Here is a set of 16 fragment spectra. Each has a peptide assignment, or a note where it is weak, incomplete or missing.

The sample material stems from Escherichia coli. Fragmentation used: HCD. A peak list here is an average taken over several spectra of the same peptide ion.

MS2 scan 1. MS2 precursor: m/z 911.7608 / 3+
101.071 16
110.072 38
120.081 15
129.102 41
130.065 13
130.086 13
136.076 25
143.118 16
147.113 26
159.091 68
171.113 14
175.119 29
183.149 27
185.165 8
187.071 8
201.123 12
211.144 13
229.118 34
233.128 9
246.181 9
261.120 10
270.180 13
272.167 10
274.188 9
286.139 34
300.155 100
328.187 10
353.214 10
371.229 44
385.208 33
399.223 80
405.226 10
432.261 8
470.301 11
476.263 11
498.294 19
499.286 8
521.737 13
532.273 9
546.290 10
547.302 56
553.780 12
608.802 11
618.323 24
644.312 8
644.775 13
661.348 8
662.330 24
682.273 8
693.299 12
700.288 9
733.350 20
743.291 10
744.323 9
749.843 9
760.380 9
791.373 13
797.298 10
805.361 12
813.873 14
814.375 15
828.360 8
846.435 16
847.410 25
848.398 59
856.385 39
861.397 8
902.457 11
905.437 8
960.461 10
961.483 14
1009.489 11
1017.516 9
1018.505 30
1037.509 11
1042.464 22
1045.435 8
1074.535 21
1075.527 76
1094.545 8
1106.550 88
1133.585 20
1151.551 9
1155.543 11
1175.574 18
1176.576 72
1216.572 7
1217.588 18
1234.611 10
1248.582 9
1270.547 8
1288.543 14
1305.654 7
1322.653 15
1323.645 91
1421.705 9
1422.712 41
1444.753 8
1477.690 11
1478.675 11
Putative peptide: N(deam)NDTVHDFTKDPIQ(deam)PYIDGEWVK
P(correct): 0.45
Alternative assignments: NN(deam)DTVHDFTKDPIQ(deam)PYIDGEWVK (0.40); N(deam)N(deam)DTVHDFTKDPIQPYIDGEWVK (0.15)
The fragments leave the site open.
Peak annotations for the first candidate: 147.113 (y1), 246.181 (y2), 432.261 (y3), 618.323 (y5), 733.350 (y6), 846.435 (y7), 1009.489 (y8), 1106.550 (y9), 553.780 (y9 2+), 682.273 (b6), 797.298 (b7), 1288.543 (b11), 644.775 (b11 2+), 693.299 (b12 2+), 749.843 (b13 2+), 129.102 (y1-H2O), 130.086 (y1-NH3), 1217.588 (y10-H2O), 805.361 (b14-H2O 2+), 286.139 (int. IDG), 110.072 (imm H), 120.081 (imm F), 136.076 (imm Y), 159.091 (imm W)

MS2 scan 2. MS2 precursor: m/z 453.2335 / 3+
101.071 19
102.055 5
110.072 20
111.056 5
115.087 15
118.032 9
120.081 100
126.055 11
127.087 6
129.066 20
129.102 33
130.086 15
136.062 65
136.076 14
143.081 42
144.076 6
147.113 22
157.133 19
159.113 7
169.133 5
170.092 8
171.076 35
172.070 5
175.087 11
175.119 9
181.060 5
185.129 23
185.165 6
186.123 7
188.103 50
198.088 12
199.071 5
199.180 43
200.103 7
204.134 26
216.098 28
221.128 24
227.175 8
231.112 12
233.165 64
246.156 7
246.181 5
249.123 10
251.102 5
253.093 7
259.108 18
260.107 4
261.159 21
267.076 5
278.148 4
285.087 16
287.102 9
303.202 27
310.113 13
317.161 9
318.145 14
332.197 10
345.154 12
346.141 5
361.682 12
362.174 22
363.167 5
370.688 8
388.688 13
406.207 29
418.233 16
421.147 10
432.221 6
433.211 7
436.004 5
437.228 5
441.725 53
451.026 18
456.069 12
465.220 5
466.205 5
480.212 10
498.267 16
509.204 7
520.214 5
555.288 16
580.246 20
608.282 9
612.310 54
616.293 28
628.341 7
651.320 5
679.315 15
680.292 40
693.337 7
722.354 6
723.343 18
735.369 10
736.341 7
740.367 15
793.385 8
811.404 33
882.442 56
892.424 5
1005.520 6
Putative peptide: NTFIAAQGHDVGK
P(correct): 0.99
Alternative assignments: n/a
Mods: none; Theoretical neutral mass: 1356.6786 Da; Backbone bonds with an ion: 11 of 12
Peak annotations: 147.113 (y1), 204.134 (y2), 303.202 (y3), 418.233 (y4), 555.288 (y5), 278.148 (y5 2+), 612.310 (y6), 740.367 (y7), 370.688 (y7 2+), 811.404 (y8), 406.207 (y8 2+), 882.442 (y9), 441.725 (y9 2+), 498.267 (y10 2+), 216.098 (b2), 363.167 (b3), 129.102 (y1-H2O), 130.086 (y1-NH3), 186.123 (y2-H2O), 722.354 (y7-H2O), 723.343 (y7-NH3), 361.682 (y7-H2O 2+), 362.174 (y7-NH3 2+), 433.211 (y9-NH3 2+), 198.088 (b2-H2O), 199.071 (b2-NH3), 345.154 (b3-H2O), 346.141 (b3-NH3), 188.103 (a2), 115.087 (int. AA-CO), 143.081 (int. AA), 157.133 (int. IA-CO), 185.129 (int. IA), 200.103 (int. AQ), 221.128 (int. TF-CO), 231.112 (int. TF-H2O), 233.165 (int. FI-CO), 249.123 (int. TF), 253.093 (int. HD), 261.159 (int. FI), 310.113 (int. GHD), 332.197 (int. FIA), 101.071 (imm Q), 110.072 (imm H), 120.081 (imm F)

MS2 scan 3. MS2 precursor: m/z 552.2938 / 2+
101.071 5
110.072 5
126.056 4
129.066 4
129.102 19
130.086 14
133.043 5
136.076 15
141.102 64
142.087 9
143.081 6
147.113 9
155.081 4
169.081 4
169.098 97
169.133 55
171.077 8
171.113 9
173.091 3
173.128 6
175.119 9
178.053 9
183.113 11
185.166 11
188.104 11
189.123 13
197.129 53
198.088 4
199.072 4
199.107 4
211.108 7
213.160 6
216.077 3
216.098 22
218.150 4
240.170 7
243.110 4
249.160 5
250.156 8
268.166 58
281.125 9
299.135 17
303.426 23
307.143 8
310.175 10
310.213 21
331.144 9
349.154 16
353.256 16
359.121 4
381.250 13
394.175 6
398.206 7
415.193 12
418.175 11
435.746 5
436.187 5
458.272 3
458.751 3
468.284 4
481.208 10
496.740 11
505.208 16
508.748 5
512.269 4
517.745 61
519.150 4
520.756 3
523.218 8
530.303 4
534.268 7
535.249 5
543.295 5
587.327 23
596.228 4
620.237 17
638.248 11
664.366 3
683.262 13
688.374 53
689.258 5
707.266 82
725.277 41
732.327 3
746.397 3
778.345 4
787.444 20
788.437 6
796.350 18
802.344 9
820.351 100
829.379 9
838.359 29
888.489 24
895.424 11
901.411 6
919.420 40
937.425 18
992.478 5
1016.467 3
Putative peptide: NTTVTGGGLQR
P(correct): 0.90
Alternative assignments: n/a
Mods: none; Theoretical neutral mass: 1102.5731 Da; Backbone bonds with an ion: 6 of 10
Peak annotations: 175.119 (y1), 530.303 (y5), 587.327 (y6), 688.374 (y7), 787.444 (y8), 888.489 (y9), 216.098 (b2), 435.746 (y9-H2O 2+), 198.088 (b2-H2O), 199.072 (b2-NH3), 299.135 (b3-H2O), 398.206 (b4-H2O), 188.104 (a2), 543.295 (prec-H2O 2+), 101.071 (imm Q), 788.437 (y8 isotope)

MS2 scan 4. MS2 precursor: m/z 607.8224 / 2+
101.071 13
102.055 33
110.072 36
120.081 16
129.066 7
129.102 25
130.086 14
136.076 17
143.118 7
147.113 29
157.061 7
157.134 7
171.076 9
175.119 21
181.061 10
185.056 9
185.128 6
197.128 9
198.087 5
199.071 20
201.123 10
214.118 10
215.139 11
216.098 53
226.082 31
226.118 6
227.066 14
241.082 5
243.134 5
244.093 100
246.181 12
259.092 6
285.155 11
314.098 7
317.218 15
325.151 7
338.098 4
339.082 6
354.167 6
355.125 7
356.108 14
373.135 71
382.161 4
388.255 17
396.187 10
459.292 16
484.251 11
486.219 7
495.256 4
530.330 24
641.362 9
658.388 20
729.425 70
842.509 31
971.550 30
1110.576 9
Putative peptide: NEEIAQAAAAVK
P(correct): 0.99
Alternative assignments: n/a
Mods: none; Theoretical neutral mass: 1213.6303 Da; Backbone bonds with an ion: 10 of 11
Peak annotations: 147.113 (y1), 246.181 (y2), 317.218 (y3), 388.255 (y4), 459.292 (y5), 530.330 (y6), 658.388 (y7), 729.425 (y8), 842.509 (y9), 971.550 (y10), 244.093 (b2), 373.135 (b3), 486.219 (b4), 129.102 (y1-H2O), 130.086 (y1-NH3), 641.362 (y7-NH3), 226.082 (b2-H2O), 227.066 (b2-NH3), 355.125 (b3-H2O), 356.108 (b3-NH3), 216.098 (a2), 157.134 (int. IA-CO), 185.128 (int. IA), 214.118 (int. AAA), 215.139 (int. EI-CO), 241.082 (int. EE-H2O), 243.134 (int. EI), 259.092 (int. EE), 285.155 (int. AAAA), 101.071 (imm Q), 102.055 (imm E)

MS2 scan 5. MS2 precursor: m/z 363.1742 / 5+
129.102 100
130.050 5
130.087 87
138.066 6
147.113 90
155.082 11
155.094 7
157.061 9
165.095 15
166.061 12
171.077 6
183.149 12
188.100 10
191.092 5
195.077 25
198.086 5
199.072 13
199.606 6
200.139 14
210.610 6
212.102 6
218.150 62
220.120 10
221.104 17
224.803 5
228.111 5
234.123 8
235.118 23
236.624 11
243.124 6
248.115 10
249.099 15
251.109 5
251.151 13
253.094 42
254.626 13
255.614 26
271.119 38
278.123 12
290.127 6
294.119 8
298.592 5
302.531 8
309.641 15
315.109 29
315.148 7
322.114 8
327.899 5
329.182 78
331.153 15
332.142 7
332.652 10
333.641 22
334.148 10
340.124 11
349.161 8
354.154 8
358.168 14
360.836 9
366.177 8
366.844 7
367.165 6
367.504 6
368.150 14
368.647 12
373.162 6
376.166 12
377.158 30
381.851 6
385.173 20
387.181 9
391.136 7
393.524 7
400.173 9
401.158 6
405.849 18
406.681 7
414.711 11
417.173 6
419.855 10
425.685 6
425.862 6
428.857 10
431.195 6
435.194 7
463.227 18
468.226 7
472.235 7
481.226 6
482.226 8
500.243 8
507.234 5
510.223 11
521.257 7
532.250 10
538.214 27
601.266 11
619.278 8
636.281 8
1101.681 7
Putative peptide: NPHQHQSPLHDSSEAK
P(correct): 0.99
Alternative assignments: n/a
Mods: none; Theoretical neutral mass: 1810.8347 Da; Backbone bonds with an ion: 8 of 15
Peak annotations: 147.113 (y1), 218.150 (y2), 521.257 (y5), 636.281 (y6), 387.181 (y7 2+), 212.102 (b2), 349.161 (b3), 248.115 (b6 3+), 431.195 (b11 3+), 129.102 (y1-H2O), 130.087 (y1-NH3), 200.139 (y2-H2O), 329.182 (y3-H2O), 165.095 (y3-H2O 2+), 309.641 (y6-H2O 2+), 435.194 (y8-NH3 2+), 195.077 (b2-NH3), 331.153 (b3-H2O), 332.142 (b3-NH3), 406.681 (b7-NH3 2+), 322.114 (int. HDS-H2O), 340.124 (int. HDS), 366.177 (int. LHD), 463.227 (int. PLHD), 500.243 (int. PHQH)

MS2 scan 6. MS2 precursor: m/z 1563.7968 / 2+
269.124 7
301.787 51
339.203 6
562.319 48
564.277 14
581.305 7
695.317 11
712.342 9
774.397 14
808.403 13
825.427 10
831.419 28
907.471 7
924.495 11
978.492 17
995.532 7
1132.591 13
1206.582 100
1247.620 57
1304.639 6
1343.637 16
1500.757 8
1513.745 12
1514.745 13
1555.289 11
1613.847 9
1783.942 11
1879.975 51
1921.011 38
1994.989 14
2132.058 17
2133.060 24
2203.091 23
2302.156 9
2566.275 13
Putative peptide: NGPLQAMLVAHDGPVLGLHPMFGPDSGSLAK
P(correct): 0.99
Alternative assignments: n/a
Mods: none; Theoretical neutral mass: 3125.5790 Da; Backbone bonds with an ion: 17 of 30
Peak annotations: 562.319 (y6), 774.397 (y8), 831.419 (y9), 978.492 (y10), 1206.582 (y12), 1343.637 (y13), 1513.745 (y15), 1879.975 (y19), 1994.989 (y20), 2132.058 (y21), 2203.091 (y22), 2302.156 (y23), 269.124 (b3), 581.305 (b6), 712.342 (b7), 825.427 (b8), 924.495 (b9), 995.532 (b10), 1132.591 (b11), 1247.620 (b12), 1304.639 (b13), 1500.757 (b15), 1613.847 (b16), 1783.942 (b18), 1921.011 (b19), 564.277 (b6-NH3), 695.317 (b7-NH3), 808.403 (b8-NH3), 907.471 (b9-NH3), 1555.289 (prec-NH3 2+), 339.203 (int. PLQ), 1514.745 (y15 isotope), 2133.060 (y21 isotope)

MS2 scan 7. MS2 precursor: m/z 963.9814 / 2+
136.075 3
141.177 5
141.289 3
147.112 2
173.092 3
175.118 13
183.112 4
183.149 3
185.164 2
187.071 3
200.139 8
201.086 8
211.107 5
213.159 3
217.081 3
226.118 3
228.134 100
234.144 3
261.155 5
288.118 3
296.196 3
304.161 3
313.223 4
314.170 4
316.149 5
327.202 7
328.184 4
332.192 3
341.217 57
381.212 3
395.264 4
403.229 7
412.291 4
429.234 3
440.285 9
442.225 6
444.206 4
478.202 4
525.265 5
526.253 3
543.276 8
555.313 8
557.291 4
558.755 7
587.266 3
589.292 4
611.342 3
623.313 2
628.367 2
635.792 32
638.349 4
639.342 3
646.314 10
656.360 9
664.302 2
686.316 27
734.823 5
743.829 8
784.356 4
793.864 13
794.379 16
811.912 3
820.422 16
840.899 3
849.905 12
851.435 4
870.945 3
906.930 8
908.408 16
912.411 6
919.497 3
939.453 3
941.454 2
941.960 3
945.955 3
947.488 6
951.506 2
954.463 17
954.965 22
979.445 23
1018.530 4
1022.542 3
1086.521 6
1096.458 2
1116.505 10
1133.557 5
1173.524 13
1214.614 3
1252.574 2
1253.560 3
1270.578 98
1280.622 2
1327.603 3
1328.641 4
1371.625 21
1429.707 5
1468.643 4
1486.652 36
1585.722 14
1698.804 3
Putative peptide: N(deam)ATPITNKFTNTSGFANK
P(correct): 0.90
Alternative assignments: n/a
Mods: deamidation on N1; Theoretical neutral mass: 1925.9483 Da; Backbone bonds with an ion: 10 of 17
Peak annotations: 147.112 (y1), 261.155 (y2), 332.192 (y3), 623.313 (y6), 939.453 (y9), 1086.521 (y10), 1214.614 (y11), 1429.707 (y13), 820.422 (y15 2+), 870.945 (y16 2+), 187.071 (b2), 288.118 (b3), 811.912 (y15-NH3 2+), 954.965 (prec-H2O 2+)

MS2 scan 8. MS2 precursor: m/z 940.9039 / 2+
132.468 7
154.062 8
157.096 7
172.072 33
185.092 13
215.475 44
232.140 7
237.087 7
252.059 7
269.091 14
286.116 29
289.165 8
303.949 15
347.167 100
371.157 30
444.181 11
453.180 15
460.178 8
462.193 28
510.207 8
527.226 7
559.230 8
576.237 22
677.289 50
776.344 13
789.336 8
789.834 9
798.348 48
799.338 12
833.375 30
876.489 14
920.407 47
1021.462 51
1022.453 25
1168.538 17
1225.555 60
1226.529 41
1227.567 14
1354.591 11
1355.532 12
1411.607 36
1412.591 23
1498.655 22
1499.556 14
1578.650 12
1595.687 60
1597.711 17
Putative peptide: NGNPSGEGFTSGVTNN(deam)GRD
P(correct): 0.99
Alternative assignments: n/a
Mods: deamidation on N16; Theoretical neutral mass: 1879.7933 Da; Backbone bonds with an ion: 15 of 18
Peak annotations: 347.167 (y3), 462.193 (y4), 576.237 (y5), 677.289 (y6), 776.344 (y7), 833.375 (y8), 920.407 (y9), 1021.462 (y10), 1168.538 (y11), 1225.555 (y12), 1354.591 (y13), 1411.607 (y14), 1498.655 (y15), 1595.687 (y16), 798.348 (y16 2+), 172.072 (b2), 286.116 (b3), 527.226 (b6), 444.181 (y4-H2O), 1578.650 (y16-NH3), 789.336 (y16-H2O 2+), 789.834 (y16-NH3 2+), 154.062 (b2-H2O), 269.091 (b3-NH3), 453.180 (b5-NH3), 510.207 (b6-NH3), 157.096 (int. GV), 185.092 (int. PS), 371.157 (int. PSGE), 1022.453 (y10 isotope), 1412.591 (y14 isotope)

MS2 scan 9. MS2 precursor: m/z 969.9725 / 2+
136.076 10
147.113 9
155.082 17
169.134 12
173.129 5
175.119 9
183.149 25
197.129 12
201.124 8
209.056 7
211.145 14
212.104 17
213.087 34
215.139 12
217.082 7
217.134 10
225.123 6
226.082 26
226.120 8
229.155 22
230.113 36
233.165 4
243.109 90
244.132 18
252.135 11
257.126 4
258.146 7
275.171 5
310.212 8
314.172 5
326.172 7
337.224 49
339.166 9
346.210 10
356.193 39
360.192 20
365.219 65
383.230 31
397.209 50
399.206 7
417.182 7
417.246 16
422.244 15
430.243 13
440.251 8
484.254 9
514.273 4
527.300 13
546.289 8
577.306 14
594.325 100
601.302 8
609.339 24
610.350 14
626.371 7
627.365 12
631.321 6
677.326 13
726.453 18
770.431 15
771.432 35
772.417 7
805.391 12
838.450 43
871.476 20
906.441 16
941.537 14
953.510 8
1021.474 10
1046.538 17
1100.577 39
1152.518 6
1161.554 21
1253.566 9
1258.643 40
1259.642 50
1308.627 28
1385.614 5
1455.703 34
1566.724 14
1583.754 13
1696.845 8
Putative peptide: NQIQFFDLQQMEAAQK
P(correct): 0.99
Alternative assignments: n/a
Mods: none; Theoretical neutral mass: 1937.9305 Da; Backbone bonds with an ion: 13 of 15
Peak annotations: 147.113 (y1), 275.171 (y2), 346.210 (y3), 417.246 (y4), 546.289 (y5), 677.326 (y6), 805.391 (y7), 1046.538 (y9), 1161.554 (y10), 1308.627 (y11), 1455.703 (y12), 1583.754 (y13), 1696.845 (y14), 243.109 (b2), 356.193 (b3), 484.254 (b4), 631.321 (b5), 258.146 (y2-NH3), 1566.724 (y13-NH3), 226.082 (b2-NH3), 339.166 (b3-NH3)

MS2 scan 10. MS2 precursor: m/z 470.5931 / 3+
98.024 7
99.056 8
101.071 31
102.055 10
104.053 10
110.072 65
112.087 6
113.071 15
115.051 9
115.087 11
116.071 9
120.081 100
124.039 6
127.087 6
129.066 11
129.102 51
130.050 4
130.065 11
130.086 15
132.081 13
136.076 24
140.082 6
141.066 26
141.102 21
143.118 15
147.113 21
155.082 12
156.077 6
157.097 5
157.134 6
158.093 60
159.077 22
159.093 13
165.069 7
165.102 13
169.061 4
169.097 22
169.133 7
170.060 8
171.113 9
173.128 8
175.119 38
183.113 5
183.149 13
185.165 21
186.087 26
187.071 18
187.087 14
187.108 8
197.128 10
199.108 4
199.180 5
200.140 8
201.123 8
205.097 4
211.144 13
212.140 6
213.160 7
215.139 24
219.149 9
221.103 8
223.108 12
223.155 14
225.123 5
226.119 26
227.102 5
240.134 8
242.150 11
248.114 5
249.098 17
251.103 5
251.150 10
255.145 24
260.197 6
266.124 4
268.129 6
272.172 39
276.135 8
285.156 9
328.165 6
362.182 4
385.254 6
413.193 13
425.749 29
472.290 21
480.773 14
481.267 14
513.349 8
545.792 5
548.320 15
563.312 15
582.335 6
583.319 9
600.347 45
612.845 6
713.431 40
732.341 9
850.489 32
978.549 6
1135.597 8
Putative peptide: NAVFQHIQSLPR
P(correct): 0.99
Alternative assignments: n/a
Mods: none; Theoretical neutral mass: 1408.7575 Da; Backbone bonds with an ion: 10 of 11
Peak annotations: 175.119 (y1), 272.172 (y2), 385.254 (y3), 472.290 (y4), 600.347 (y5), 713.431 (y6), 850.489 (y7), 425.749 (y7 2+), 978.549 (y8), 563.312 (y9 2+), 612.845 (y10 2+), 186.087 (b2), 285.156 (b3), 255.145 (y2-NH3), 582.335 (y5-H2O), 583.319 (y5-NH3), 480.773 (y8-H2O 2+), 481.267 (y8-NH3 2+), 169.061 (b2-NH3), 268.129 (b3-NH3), 158.093 (a2), 143.118 (int. AV-CO), 171.113 (int. AV), 173.128 (int. SL-CO), 183.113 (int. SL-H2O), 183.149 (int. LP-CO), 201.123 (int. SL), 211.144 (int. LP), 223.155 (int. HI-CO), 242.150 (int. IQ), 251.150 (int. HI), 266.124 (int. QH), 276.135 (int. FQ), 413.193 (int. FQH), 101.071 (imm Q), 110.072 (imm H), 112.087 (imm R-NH3), 120.081 (imm F), 159.093 (a2 isotope)

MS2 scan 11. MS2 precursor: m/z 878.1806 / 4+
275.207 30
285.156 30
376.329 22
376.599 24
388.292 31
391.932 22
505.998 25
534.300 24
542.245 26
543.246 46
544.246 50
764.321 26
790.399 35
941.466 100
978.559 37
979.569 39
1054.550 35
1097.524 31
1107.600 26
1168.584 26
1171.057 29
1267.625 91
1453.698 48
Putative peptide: NLGLNKDDALN(deam)FGGQQQELWC(cam)EGGEVTFIKK
P(correct): 0.90
Alternative assignments: n/a
Mods: deamidation on N11 and carbamidomethylation on C21; Theoretical neutral mass: 3508.6933 Da; Backbone bonds with an ion: 11 of 30
Peak annotations: 275.207 (y2), 388.292 (y3), 978.559 (y9), 1107.600 (y10), 1267.625 (y11), 1453.698 (y12), 1097.524 (y19 2+), 1171.057 (y20 2+), 285.156 (b3), 941.466 (b9), 1054.550 (b10), 979.569 (y9 isotope)

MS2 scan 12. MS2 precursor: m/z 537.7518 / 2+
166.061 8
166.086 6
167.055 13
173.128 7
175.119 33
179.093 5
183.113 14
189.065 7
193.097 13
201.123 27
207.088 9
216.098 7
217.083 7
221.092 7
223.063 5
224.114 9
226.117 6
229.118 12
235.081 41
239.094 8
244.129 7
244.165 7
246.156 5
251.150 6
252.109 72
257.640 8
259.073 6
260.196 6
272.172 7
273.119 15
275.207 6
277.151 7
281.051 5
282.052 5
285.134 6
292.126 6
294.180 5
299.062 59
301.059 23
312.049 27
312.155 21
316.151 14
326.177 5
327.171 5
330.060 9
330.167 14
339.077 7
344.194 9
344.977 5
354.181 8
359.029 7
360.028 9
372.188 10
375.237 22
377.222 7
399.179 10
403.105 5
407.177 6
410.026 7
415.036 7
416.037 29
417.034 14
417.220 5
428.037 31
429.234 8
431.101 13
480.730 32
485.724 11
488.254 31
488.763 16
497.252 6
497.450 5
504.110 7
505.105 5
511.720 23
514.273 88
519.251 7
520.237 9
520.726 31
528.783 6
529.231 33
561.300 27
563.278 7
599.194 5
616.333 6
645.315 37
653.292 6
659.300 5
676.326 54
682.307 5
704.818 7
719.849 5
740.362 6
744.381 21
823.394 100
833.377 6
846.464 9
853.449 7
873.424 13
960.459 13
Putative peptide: NHFDADSLR
P(correct): 0.99
Alternative assignments: n/a
Mods: none; Theoretical neutral mass: 1073.4890 Da; Backbone bonds with an ion: 6 of 8
Peak annotations: 175.119 (y1), 375.237 (y3), 561.300 (y5), 676.326 (y6), 823.394 (y7), 960.459 (y8), 480.730 (y8 2+), 252.109 (b2), 399.179 (b3), 659.300 (y6-NH3), 235.081 (b2-NH3), 224.114 (a2), 316.151 (int. DSL)

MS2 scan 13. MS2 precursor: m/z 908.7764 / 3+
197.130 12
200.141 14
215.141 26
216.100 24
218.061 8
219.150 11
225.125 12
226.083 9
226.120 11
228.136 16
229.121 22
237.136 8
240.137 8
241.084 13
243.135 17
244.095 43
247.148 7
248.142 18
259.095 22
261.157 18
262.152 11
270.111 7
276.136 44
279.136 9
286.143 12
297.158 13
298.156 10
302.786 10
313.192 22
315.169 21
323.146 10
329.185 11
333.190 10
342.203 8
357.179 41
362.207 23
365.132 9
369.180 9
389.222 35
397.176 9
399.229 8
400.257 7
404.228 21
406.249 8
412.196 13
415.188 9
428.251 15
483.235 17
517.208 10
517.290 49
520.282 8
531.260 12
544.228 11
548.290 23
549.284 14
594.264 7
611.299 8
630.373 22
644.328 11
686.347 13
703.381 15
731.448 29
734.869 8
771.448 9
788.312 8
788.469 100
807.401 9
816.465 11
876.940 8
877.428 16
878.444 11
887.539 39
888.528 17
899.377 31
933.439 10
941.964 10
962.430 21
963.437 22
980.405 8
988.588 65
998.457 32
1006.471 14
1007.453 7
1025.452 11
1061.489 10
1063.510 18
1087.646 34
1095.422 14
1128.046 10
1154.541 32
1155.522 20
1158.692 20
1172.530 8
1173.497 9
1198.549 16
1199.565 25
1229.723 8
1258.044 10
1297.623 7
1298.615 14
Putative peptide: NEIC(cam)SFN(deam)DDIQGTAAVTVGTLIAASR
P(correct): 0.95
Alternative assignments: n/a
Mods: carbamidomethylation on C4 and deamidation on N7; Theoretical neutral mass: 2723.3072 Da; Backbone bonds with an ion: 13 of 25
Peak annotations: 262.152 (y2), 333.190 (y3), 404.228 (y4), 731.448 (y7), 788.469 (y8), 887.539 (y9), 988.588 (y10), 1087.646 (y11), 1158.692 (y12), 1229.723 (y13), 244.095 (b2), 357.179 (b3), 517.208 (b4), 771.448 (y8-NH3), 226.083 (b2-H2O), 216.100 (a2), 329.185 (a3), 888.528 (y9 isotope)

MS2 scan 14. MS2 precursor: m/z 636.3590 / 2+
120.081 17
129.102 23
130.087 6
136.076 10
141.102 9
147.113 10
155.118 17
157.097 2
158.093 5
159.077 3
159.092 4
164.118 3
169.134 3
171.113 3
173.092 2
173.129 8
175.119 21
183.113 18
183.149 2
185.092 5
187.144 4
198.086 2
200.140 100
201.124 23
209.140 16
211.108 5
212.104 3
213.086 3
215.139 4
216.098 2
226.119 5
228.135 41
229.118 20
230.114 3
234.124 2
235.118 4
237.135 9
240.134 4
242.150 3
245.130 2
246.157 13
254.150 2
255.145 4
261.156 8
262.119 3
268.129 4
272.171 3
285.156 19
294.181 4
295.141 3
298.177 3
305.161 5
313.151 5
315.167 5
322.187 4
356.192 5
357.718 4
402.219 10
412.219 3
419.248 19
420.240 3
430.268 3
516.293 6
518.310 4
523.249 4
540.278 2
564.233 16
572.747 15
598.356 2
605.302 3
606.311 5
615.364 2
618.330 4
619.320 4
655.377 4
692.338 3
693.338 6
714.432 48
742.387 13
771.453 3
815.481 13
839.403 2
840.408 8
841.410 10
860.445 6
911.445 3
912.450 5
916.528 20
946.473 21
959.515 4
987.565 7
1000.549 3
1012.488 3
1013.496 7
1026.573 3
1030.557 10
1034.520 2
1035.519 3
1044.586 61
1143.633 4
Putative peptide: NIGATTPVVPFR
P(correct): 0.99
Alternative assignments: n/a
Mods: none; Theoretical neutral mass: 1270.7034 Da; Backbone bonds with an ion: 8 of 11
Peak annotations: 175.119 (y1), 322.187 (y2), 518.310 (y4), 714.432 (y6), 357.718 (y6 2+), 815.481 (y7), 916.528 (y8), 987.565 (y9), 1044.586 (y10), 228.135 (b2), 285.156 (b3), 356.192 (b4), 158.093 (y1-NH3), 305.161 (y2-NH3), 1026.573 (y10-H2O), 211.108 (b2-NH3), 268.129 (b3-NH3), 540.278 (b6-H2O), 200.140 (a2), 171.113 (int. IG), 173.092 (int. AT), 212.104 (int. GAT-H2O), 230.114 (int. GAT), 242.150 (int. IGA), 245.130 (int. PF), 298.177 (int. TPV), 120.081 (imm F)

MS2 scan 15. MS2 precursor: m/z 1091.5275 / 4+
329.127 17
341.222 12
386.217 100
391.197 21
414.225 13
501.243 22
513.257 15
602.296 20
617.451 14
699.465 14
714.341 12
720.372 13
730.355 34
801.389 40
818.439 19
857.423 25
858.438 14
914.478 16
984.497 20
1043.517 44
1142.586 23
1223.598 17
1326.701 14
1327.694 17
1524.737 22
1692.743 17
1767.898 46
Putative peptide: N(deam)ADGTESASEQLYQVVGAGTSTIESVPC(cam)AIALVELAQTDPNR
P(correct): 0.90
Alternative assignments: n/a
Mods: deamidation on N1 and carbamidomethylation on C28; Theoretical neutral mass: 4362.0809 Da; Backbone bonds with an ion: 10 of 41
Peak annotations: 386.217 (y3), 501.243 (y4), 602.296 (y5), 730.355 (y6), 801.389 (y7), 914.478 (y8), 1043.517 (y9), 1142.586 (y10), 1326.701 (y12), 1767.898 (y16), 513.257 (y9-H2O 2+), 329.127 (int. PC(cam)A), 391.197 (int. YQV), 1327.694 (y12 isotope)

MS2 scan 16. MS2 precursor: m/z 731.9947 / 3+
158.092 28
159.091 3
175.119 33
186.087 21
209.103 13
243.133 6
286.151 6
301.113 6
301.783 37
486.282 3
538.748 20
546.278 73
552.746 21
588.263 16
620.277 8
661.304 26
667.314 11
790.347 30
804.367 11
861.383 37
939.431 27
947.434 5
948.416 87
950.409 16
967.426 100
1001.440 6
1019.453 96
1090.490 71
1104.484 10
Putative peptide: NADYRPSYHAASAEDGWQR
P(correct): 0.99
Alternative assignments: n/a
Mods: none; Theoretical neutral mass: 2192.9624 Da; Backbone bonds with an ion: 13 of 18
Peak annotations: 175.119 (y1), 546.278 (y4), 661.304 (y5), 790.347 (y6), 861.383 (y7), 948.416 (y8), 1019.453 (y9), 1090.490 (y10), 947.434 (y16 2+), 186.087 (b2), 301.113 (b3), 620.277 (b5), 804.367 (b7), 967.426 (b8), 1104.484 (b9), 552.746 (b9 2+), 588.263 (b10 2+), 286.151 (y2-NH3), 1001.440 (y9-H2O), 158.092 (a2), 939.431 (a8), 209.103 (int. HA), 159.091 (imm W)